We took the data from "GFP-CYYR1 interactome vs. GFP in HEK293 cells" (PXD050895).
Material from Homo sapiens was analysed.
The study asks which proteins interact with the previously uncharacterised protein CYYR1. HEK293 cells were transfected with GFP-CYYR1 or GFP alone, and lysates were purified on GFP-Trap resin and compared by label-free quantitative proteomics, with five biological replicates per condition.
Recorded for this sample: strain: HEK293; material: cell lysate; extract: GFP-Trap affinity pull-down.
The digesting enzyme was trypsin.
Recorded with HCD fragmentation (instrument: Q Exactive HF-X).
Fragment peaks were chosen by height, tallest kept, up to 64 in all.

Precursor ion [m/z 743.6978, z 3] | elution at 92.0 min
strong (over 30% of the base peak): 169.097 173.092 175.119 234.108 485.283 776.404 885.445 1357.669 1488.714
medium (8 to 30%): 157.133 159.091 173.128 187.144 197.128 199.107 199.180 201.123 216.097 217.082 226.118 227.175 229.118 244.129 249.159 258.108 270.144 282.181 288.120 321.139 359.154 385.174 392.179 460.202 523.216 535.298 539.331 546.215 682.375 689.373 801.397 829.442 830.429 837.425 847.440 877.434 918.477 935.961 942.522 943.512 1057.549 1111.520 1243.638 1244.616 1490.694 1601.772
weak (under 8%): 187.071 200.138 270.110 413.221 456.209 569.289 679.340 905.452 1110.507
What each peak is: 175.119 y1, 535.298 y4, 682.375 y5, 829.442 y6, 942.522 y7, 1057.549 y8, 1243.638 y9, 1357.669 y10, 679.340 y10²⁺, 1488.714 y11, 1601.772 y12, 801.397 y12²⁺, 885.445 y14²⁺, 935.961 y15²⁺, 173.092 b2, 244.129 b3, 359.154 b4, 460.202 b5, 226.118 b3-H2O, 169.097 int(PA), 187.071 int(AD), 199.107 int(TP), 201.123 int(DL-CO), 217.082 int(DT), 229.118 int(DL), 258.108 int(AAD), 270.110 int(ADT-H2O), 270.144 int(TPA), 282.181 int(PAI), 288.120 int(ADT), 385.174 int(ADTP), 413.221 int(PAIM), 159.091 Imm-W
Best match: TAADTPAIMNWDLFFTMKR [firm, 99%]
Modifications: none
Molecular formula: C101H153N25O28S2
Mass error: -1.9 ppm
Share of listed intensity explained: 61%
Protein: Prolyl endopeptidase-like (PREPL, Q4J6C6)
Position in protein: 327-345
Species: Homo sapiens
Observed mass: 2228.072 Da
Order taken from the database: T1-A2, P6-A7, T16-K18